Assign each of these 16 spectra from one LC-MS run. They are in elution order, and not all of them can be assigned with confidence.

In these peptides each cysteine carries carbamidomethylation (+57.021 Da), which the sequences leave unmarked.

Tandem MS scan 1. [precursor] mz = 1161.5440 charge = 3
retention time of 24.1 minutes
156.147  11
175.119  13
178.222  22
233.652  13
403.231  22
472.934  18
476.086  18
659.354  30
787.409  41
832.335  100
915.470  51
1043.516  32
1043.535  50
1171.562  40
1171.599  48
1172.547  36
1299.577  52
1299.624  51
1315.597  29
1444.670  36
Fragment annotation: y1 175.119, y3 403.231, y5 659.354, y6 787.409, y7 915.470, y8 1043.516, y9 1171.599, y10 1299.624, b7 832.335, b12 1315.597
Candidates, best first:
1. ESTDRDQPSEGIQDQQQQLQQQQQQQEVR, fairly confident, 90%
Molecular formula: C138H224N48O58
Backbone bonds with an ion: 10 of 28

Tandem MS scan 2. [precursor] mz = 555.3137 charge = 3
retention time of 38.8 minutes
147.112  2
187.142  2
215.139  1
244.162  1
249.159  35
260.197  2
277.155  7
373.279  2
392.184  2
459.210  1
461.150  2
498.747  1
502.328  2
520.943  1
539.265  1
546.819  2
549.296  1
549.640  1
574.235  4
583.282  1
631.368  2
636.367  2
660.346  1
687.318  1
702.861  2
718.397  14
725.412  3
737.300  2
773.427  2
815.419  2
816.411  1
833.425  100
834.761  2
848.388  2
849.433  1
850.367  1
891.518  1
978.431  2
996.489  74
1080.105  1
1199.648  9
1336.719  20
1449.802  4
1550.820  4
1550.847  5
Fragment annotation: y1 147.112, y2 260.197, y5 636.367, y6 773.427, y10 1199.648, y11 1336.719, y12 1449.802, y12++ 725.412, y13 1550.847, b2 215.139, b8 891.518, b12++ 702.861, y11-NH3++ 660.346, a2 187.142, p-NH3+++ 549.640
Candidates, best first:
1. LTLHGLQQHYVNLK, confident, 99%
Molecular formula: C76H122N22O20
Backbone bonds with an ion: 8 of 13
Further peaks fit a co-eluting peptide: IYDSEELLK (2+), giving b2 277.155, y3 373.279, b3 392.184, y5 631.368, y6 718.397, b6 737.300, y7 833.425, y8 996.489

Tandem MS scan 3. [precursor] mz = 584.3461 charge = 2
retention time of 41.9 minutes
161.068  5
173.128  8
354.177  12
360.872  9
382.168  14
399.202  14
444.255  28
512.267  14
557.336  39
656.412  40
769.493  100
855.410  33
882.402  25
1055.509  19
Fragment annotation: y4 444.255, y5 557.336, y6 656.412, y7 769.493, b5 399.202, b5-NH3 382.168
Candidates, best first:
1. GGANVLVLAPTR, fairly confident, 90%
Molecular formula: C51H90N16O15
Backbone bonds with an ion: 4 of 11

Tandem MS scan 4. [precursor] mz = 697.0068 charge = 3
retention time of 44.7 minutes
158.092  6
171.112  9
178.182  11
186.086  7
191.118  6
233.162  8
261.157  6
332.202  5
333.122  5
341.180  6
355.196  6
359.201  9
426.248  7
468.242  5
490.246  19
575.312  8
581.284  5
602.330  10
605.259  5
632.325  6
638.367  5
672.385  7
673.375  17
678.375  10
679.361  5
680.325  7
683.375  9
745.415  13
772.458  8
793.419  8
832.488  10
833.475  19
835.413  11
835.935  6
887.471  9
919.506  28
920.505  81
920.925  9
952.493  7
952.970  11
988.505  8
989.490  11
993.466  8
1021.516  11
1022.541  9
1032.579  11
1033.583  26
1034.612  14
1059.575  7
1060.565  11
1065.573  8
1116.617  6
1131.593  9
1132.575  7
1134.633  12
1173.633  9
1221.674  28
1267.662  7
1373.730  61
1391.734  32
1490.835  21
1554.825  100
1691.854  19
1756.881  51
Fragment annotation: y4 490.246, y13 1554.825, y15 1756.881, b2 186.086, b3 333.122, y4-CH4SO 426.248, y13-CH4SO 1490.835, a2 158.092, int KDP 341.180, int PEIQ 468.242
Candidates, best first:
1. NAM(ox)SDPEIQQILKDPAM(ox)R, tentative, 60%

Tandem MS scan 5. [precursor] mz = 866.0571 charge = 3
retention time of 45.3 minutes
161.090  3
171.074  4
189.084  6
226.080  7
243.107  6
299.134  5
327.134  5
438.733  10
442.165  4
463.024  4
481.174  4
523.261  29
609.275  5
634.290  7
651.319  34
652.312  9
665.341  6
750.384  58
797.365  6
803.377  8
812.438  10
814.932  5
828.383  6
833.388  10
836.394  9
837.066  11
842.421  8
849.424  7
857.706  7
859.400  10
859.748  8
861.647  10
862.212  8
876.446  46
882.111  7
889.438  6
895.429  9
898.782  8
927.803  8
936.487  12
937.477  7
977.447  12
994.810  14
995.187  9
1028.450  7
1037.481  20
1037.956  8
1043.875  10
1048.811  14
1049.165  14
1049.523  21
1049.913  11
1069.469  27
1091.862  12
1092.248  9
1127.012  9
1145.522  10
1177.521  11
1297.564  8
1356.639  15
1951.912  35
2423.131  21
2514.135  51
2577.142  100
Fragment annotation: y8 876.446, y8++ 438.733, y15++ 859.400, y17 1951.912, y20++ 1127.012, y21++ 1177.521, b2 243.107, y10-NH3++ 523.261, y21-CH4SO++ 1145.522, b2-NH3 226.080, b3-NH3 327.134, b4-NH3 442.165
Candidates, best first:
1. QNTDGEYAM(ox)LEHESVPGIVESM(ox)K, tentative, 60%

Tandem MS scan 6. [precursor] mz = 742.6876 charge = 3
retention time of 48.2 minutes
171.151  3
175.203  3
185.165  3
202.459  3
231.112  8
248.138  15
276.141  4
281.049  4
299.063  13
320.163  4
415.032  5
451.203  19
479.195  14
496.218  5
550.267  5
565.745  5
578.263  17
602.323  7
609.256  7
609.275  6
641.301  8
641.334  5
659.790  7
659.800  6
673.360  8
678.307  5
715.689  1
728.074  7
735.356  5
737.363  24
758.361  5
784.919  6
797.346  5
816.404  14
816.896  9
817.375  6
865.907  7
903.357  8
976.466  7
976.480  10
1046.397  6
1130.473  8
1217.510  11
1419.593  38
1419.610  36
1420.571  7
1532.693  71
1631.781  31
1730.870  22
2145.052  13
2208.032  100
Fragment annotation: y5 641.301, y7 903.357, y10 1130.473, y10++ 565.745, y11 1217.510, y11++ 609.256, y12++ 659.790, y13 1419.610, y14 1532.693, y15 1631.781, y15++ 816.404, y16 1730.870, y16++ 865.907, b4 496.218, b4-NH3 479.195, b5-NH3 578.263, a2 248.138
Candidates, best first:
1. QFGYVVLTTSGGIM(ox)DHEEAR, fairly confident, 90%
Molecular formula: C96H148N26O33S
Backbone bonds with an ion: 9 of 19

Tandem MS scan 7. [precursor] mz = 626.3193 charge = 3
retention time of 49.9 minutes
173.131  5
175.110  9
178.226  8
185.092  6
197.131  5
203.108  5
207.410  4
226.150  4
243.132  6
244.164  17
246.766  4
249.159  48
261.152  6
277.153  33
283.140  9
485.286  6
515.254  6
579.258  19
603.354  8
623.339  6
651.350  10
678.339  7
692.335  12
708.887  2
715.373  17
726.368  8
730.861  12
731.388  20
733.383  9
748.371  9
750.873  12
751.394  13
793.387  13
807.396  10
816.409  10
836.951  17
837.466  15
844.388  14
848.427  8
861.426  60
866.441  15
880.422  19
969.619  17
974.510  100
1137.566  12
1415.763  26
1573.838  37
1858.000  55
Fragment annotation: y4 579.258, y5 692.335, y6 793.387, y7 880.422, b6 726.368, y4-CH4SO 515.254, b8-H2O 866.441
Candidates, best first:
1. QLQQIDGTLSTIEM(ox)QR, fairly confident, 90%
Molecular formula: C77H133N23O29S
Backbone bonds with an ion: 5 of 15

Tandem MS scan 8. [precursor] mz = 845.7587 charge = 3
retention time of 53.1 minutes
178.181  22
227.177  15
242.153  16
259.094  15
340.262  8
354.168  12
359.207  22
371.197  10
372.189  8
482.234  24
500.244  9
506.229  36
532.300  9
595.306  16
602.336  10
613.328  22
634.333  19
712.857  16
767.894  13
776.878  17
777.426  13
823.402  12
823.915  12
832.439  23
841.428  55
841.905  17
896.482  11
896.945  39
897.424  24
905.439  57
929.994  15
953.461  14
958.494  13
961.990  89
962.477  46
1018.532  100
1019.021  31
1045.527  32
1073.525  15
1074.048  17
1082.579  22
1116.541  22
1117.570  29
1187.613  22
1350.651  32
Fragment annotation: y4 506.229, y5 634.333, y9 1018.532, y10 1117.570, y13++ 712.857, y14++ 776.878, y16++ 905.439, y17++ 961.990, b2 259.094, b4 500.244, b5 613.328, y12-NH3 1350.651, y14-H2O++ 767.894, y17-NH3++ 953.461, y19-H2O++ 1073.525, y19-NH3++ 1074.048, b3-H2O 354.168, b5-H2O 595.306, int LL 227.177, int LQ 242.153, int ELQ 371.197
Candidates, best first:
1. EELQLLQEQGSYVGEVVKPM(ox)DK, fairly confident, 90%
Molecular formula: C110H179N27O39S
Backbone bonds with an ion: 10 of 21

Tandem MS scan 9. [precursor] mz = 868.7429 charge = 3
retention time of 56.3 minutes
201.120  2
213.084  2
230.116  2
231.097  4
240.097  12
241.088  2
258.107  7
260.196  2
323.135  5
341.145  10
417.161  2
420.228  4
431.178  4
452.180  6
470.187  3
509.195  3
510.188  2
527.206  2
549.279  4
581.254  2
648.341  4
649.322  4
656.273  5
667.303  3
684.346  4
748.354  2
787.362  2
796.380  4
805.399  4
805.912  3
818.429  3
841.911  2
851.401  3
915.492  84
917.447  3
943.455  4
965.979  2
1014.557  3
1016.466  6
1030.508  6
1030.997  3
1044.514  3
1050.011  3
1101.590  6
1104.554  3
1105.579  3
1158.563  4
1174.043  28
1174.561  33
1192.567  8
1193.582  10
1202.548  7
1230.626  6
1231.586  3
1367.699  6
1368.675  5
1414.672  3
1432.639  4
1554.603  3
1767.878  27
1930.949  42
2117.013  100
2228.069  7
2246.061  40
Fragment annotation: y2 260.196, y3 420.228, y4 549.279, y5 648.341, y7 818.429, y8 915.492, y9 1014.557, y10 1101.590, y11 1230.626, y12 1367.699, y12++ 684.346, y16 1767.878, y17 1930.949, y17++ 965.979, y18++ 1030.508, y19 2117.013, y20 2246.061, y21++ 1174.043, b2 258.107, y19-H2O++ 1050.011, y20-H2O 2228.069, b2-H2O 240.097, b3-H2O 341.145, b4-H2O 470.187, b5-H2O 527.206, a2 230.116, int TE-H2O 213.084, int TE 231.097, int TEGE 417.161
Candidates, best first:
1. EQTEGEYSALEHESVPGIVECLK, confident, 99%
Molecular formula: C111H174N28O42S
Backbone bonds with an ion: 16 of 22

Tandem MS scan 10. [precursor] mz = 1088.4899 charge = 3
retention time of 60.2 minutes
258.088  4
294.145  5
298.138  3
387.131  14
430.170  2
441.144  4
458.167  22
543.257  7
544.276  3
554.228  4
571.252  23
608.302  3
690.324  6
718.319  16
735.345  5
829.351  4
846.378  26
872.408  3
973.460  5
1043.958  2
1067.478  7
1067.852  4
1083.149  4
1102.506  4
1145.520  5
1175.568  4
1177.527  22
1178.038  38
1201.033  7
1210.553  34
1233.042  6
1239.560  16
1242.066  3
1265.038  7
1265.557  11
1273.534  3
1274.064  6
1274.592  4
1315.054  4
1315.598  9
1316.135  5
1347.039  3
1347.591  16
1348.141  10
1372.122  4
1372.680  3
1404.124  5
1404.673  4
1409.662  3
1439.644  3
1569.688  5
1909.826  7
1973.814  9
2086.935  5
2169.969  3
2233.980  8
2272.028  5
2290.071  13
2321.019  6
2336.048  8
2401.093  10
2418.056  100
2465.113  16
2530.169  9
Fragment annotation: y2 294.145, y5 608.302, y7 872.408, y8 973.460, y9 1102.506, y10 1239.560, y12 1409.662, y13 1569.688, y17 1973.814, y18 2086.935, y18++ 1043.958, y19 2233.980, y20 2321.019, y21 2418.056, b2 258.088, b3 387.131, b4 458.167, b5 571.252, b6 718.319, b7 846.378, b10 1177.527, y10-CH4SO 1175.568, y17-CH4SO 1909.826, y19-CH4SO 2169.969, y21-NH3++ 1201.033, y22-NH3++ 1265.038, b7-NH3 829.351, a4 430.170, a5 543.257, a6 690.324, int PEA 298.138
Candidates, best first:
1. CPEALFQPSFLGM(ox)EACGIHETTYNSIM(ox)K, confident, 99%
Molecular formula: C141H215N35O46S4
Backbone bonds with an ion: 18 of 27

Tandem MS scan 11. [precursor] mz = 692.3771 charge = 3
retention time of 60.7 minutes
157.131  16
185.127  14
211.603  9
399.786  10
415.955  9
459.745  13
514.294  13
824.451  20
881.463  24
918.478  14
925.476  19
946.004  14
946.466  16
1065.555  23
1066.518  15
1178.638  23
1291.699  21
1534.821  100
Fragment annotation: y7 918.478, y7++ 459.745, y8 1065.555, y9 1178.638, y10 1291.699, y13 1534.821, y14++ 824.451, y15++ 881.463, y16++ 946.004, b2 185.127, a2 157.131
Candidates, best first:
1. LAENISGVILFHETLYQK, fairly confident, 90%
Molecular formula: C96H151N23O28
Backbone bonds with an ion: 8 of 17

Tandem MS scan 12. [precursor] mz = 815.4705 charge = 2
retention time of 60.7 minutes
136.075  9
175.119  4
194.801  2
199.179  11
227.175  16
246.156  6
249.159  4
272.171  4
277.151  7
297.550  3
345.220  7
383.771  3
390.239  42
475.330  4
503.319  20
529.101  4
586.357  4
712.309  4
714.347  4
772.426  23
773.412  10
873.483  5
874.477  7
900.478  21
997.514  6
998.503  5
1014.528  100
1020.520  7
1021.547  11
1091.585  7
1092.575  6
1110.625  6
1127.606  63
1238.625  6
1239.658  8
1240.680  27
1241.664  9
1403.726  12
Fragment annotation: y1 175.119, y2 246.156, y3 345.220, y5 586.357, y7 772.426, y8 900.478, y9 1014.528, y10 1127.606, y11 1240.680, b2 227.175, b3 390.239, b4 503.319, y9-NH3 997.514, a2 199.179, int LY-CO 249.159, int LY 277.151, imm Y 136.075
Candidates, best first:
1. ILYLINQGEQLVAR, confident, 99%
Molecular formula: C74H124N20O21
Backbone bonds with an ion: 10 of 13

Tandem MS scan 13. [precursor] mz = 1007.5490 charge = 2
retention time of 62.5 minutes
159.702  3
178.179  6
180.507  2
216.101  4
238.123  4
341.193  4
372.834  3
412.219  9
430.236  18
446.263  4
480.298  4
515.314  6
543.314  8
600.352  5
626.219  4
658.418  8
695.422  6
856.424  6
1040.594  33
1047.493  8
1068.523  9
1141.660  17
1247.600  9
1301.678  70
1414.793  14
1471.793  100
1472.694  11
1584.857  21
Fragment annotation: y4 446.263, y6 658.418, y10 1040.594, y11 1141.660, y12 1301.678, y13 1414.793, y14 1471.793, y15 1584.857, b5 430.236, b6 543.314, b5-H2O 412.219, b8-H2O 695.422
Candidates, best first:
1. LGSTAIGICTPEGVVLAVEK, fairly confident, 90%
Molecular formula: C88H152N22O29S
Backbone bonds with an ion: 8 of 19

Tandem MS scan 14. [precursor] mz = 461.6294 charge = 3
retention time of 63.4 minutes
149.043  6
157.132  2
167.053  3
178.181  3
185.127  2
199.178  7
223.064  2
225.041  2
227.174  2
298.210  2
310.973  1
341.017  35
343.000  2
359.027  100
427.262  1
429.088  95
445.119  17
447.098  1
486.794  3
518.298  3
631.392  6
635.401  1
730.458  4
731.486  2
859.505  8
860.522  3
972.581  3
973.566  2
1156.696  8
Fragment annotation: y4 518.298, y5 631.392, y6 730.458, y7 859.505, y8 972.581, y8++ 486.794, y10 1156.696, y11++ 635.401, b2 227.174, b3 298.210, a2 199.178
Candidates, best first:
1. LIALIEVLSQKR, fairly confident, 90%
Molecular formula: C63H115N17O17
Backbone bonds with an ion: 8 of 11

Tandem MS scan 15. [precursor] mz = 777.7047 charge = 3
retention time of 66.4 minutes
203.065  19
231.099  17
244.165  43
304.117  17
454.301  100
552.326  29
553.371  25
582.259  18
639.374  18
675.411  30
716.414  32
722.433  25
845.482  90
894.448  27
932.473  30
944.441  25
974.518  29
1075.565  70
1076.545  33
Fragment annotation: y2 244.165, y4 454.301, y5 553.371, y7 845.482, y8 974.518, y9 1075.565, b2 203.065, b3 304.117, int TE 231.099
Candidates, best first:
1. SDTFATEFDLETEEYVPLPK, fairly confident, 90%
Molecular formula: C106H155N21O38
Backbone bonds with an ion: 8 of 19

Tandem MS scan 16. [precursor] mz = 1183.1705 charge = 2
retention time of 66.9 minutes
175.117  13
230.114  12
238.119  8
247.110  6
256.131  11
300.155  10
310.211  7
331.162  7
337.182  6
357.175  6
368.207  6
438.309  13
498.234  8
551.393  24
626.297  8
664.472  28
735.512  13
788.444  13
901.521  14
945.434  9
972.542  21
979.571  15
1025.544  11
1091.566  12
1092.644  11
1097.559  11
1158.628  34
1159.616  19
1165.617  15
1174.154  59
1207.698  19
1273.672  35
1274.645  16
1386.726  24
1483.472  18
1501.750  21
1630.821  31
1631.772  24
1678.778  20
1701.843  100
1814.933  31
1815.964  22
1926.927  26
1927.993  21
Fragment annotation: y1 175.117, y7 788.444, y11 1158.628, y12 1273.672, y13 1386.726, y14 1501.750, y15 1630.821, y16 1701.843, y17 1814.933, y18 1927.993, b4 438.309, b5 551.393, b6 664.472, b7 735.512, b9 979.571, b10 1092.644, b11 1207.698, p-H2O++ 1174.154, int PLV 310.211
Candidates, best first:
1. KPLVIIAEDIDGEALSTLVVNR, fairly confident, 90%
Molecular formula: C105H181N27O34
Backbone bonds with an ion: 10 of 21

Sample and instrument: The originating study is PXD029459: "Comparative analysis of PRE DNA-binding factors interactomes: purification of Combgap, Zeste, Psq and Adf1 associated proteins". Species sampled: Drosophila melanogaster. Affinity purification coupled to mass spectrometry was used to identify proteins associated with four Polycomb Response Element DNA-binding factors (Combgap, Psq, Zeste and Adf1) in Drosophila. Nuclear extracts from S2 cells were immunoprecipitated with polyclonal antibodies against each factor or with non-immune rabbit IgG as a control, each in triplicate. S2 nuclear extract immunoprecipitated with antibody-coupled protein A Sepharose, SDS elution, TCA precipitation, SDC reduction/alkylation, trypsin digestion, SDB-RPS StageTip cleanup; nanoLC C18 reverse phase, Orbitrap Fusion Lumos, DDA with HCD. Experimental condition: strain: S2 cells; material: nuclear extract; extract: immunoprecipitation eluate. Cleaved with trypsin. Which instrument? Orbitrap Fusion Lumos.